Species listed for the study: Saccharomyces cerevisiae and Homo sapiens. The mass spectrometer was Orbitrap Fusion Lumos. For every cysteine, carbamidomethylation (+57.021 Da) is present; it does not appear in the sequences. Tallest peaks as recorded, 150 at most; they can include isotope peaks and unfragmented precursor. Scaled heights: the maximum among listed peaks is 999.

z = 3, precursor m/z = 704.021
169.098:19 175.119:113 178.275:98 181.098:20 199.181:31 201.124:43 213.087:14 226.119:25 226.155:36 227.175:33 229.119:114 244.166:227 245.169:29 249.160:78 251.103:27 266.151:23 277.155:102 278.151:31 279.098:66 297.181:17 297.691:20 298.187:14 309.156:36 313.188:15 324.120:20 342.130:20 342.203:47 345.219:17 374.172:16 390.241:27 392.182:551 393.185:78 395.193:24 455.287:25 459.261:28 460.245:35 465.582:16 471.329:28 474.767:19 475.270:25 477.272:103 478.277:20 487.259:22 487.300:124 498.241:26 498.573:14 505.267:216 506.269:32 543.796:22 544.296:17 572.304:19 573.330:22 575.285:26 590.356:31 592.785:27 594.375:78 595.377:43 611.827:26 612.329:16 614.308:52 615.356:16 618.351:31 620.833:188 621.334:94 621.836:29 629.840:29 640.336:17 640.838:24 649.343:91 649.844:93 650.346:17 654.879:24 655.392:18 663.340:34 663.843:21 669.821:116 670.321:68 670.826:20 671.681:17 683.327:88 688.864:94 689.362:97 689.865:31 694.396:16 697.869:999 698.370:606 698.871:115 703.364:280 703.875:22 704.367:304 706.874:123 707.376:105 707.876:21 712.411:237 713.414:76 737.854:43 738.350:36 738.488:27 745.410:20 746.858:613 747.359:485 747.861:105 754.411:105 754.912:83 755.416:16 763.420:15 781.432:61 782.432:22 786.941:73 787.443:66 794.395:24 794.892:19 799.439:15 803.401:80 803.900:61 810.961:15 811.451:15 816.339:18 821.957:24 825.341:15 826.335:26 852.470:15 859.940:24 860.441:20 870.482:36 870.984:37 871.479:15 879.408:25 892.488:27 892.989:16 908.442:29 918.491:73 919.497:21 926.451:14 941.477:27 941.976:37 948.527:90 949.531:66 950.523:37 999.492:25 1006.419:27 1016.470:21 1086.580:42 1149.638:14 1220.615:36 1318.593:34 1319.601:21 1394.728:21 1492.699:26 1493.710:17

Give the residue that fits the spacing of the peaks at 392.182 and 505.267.
The spacing of 113.085 matches leucine or isoleucine (L/I), whose residue mass is 113.084.

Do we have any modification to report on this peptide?
Yes, it bears phosphorylation on S13.

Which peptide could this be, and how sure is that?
{"IDYLLPGPGPAHS(+79.97)PQPSKR": "99%"}

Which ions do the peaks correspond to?
169.10: internal PA
175.12: y1
199.18: internal LL-CO
201.12: a2
226.12: internal PQ
227.18: internal LL
229.12: b2
249.16: internal YL-CO
251.10: internal DY-CO
277.16: internal YL
279.10: internal DY
309.16: internal PGPG
313.19: internal PSK
374.17: b3-H2O
390.24: internal YLL
392.18: b3
393.19: b3 iso1
477.27: a4
478.28: a4 iso1
487.26: b4-H2O
487.30: y4
505.27: b4
506.27: b4 iso1
543.80: y10-H3PO4++
544.30: y10-H3PO4++ iso1
572.30: y11-H3PO4++
590.36: a5
592.79: y10++
615.36: y5
618.35: b5
620.83: y12-H3PO4++
621.33: y12-H3PO4++ iso1
621.84: y12-H3PO4++ iso2
649.34: y13-H3PO4++
649.84: y13-H3PO4++ iso1
650.35: y13-H3PO4++ iso2
669.82: y12++
670.32: y12++ iso1
670.83: y12++ iso2
694.40: y6-H2O
697.87: y14-H3PO4++
698.37: y14-H3PO4++ iso1
698.87: y14-H3PO4++ iso2
712.41: y6
713.41: y6 iso1
737.85: y14-H2O++
738.35: y14-H2O++ iso1
746.86: y14++
747.36: y14++ iso1
747.86: y14++ iso2
754.41: b7-H2O
755.42: b7-H2O iso1
781.43: y7-H3PO4
782.43: y7-H3PO4 iso1
794.40: y15-H2O++
794.89: y15-H2O++ iso1
803.40: y15++
803.90: y15++ iso1
859.94: y16++
860.44: y16++ iso1
879.41: y7
892.49: y17-H3PO4++
892.99: y17-H3PO4++ iso1
918.49: y8-H3PO4
919.50: y8-H3PO4 iso1
941.48: y17++
941.98: y17++ iso1
1016.47: y8
1086.58: y10-H3PO4
1394.73: y14-H3PO4
1492.70: y14
1493.71: y14 iso1